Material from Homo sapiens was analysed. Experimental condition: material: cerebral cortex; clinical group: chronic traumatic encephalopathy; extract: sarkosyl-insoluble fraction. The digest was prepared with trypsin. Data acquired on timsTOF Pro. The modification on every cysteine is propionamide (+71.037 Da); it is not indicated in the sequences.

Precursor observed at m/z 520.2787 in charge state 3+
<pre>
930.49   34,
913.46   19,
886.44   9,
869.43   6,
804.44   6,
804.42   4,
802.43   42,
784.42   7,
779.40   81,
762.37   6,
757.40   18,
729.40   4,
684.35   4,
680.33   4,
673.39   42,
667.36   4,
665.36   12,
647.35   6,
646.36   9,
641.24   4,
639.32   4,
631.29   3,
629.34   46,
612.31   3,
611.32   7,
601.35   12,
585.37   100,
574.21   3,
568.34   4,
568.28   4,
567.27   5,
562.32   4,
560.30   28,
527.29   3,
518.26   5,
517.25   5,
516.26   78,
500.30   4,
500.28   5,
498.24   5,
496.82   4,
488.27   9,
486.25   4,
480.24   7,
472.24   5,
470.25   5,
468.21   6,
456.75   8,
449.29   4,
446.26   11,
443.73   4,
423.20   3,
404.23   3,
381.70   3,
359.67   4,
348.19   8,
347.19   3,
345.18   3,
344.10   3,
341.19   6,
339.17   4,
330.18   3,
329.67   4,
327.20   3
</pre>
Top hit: KGGSWIQEINVAEK
Confidence: confident, 99%
Mods: none | Molecular formula: C69H111N19O22 | Theoretical neutral mass: 1557.8151 Da | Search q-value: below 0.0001 | Source protein: DNA-dependent protein kinase catalytic subunit (PRKDC, P78527) | Position in protein: 4023-4036 | Taxon: Homo sapiens | Residues the ladder does not order: K1-S4, A12-K14
What each peak is: 347.19 is y3 +AEK, 446.26 is y4 +V, 560.30 is y5 +N, 673.39 is y6 +I, 802.43 is y7 +E, 930.49 is y8 +Q, 330.18 is b4, 516.26 is b5 +W, 629.34 is b6 +I, 757.40 is b7 +Q, 886.44 is b8 +E, 443.73 is b8++, 784.42 is y7-H2O, 913.46 is y8-NH3, 456.75 is y8-H2O++, 498.24 is b5-H2O, 611.32 is b6-H2O, 612.31 is b6-NH3, 869.43 is b8-NH3, 601.35 is a6, 729.40 is a7, 327.20 is int(INV)